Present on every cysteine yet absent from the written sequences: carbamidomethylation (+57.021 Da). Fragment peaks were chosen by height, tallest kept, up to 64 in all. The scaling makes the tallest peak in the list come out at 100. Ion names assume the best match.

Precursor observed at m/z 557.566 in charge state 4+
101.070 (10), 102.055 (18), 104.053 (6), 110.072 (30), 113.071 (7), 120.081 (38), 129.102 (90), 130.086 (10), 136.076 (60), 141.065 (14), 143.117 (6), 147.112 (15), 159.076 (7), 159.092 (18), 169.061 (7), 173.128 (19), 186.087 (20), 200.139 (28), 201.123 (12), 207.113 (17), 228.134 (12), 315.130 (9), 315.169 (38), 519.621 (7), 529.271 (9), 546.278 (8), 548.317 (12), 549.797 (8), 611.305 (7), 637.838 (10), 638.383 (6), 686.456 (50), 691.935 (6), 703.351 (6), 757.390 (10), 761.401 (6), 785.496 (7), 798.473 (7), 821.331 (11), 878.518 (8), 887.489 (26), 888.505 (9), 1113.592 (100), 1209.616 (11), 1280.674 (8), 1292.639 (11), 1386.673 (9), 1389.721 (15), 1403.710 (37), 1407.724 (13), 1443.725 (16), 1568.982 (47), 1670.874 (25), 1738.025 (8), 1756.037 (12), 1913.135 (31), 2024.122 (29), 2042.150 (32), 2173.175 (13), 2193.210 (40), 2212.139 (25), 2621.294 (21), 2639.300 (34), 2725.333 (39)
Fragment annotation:
101.070 immonium Q
102.055 immonium E
129.102 y1-18
130.086 y1-17
147.112 y1
159.092 immonium W
169.061 b2-17
186.087 b2
315.130 b3
638.383 y17^3+
686.456 y6
691.935 y12^2+
1568.982 y14
1738.025 y15-17
1913.135 y17
2024.122 y18-18
2042.150 y18
Potential peptides: {"NAEGTWSVEKVIQVPSKKVK": 0.90}
Modified residues: none
Formula: C100H167N27O30
Intensity explained: 32%
Bond coverage: 6 of 19
Measured neutral mass: 2226.235 Da

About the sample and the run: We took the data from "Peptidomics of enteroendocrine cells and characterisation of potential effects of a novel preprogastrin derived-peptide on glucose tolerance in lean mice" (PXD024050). Organism(s): Mus musculus. Proteins were subjected to digestion with trypsin. What were the spectra measured on? Q Exactive.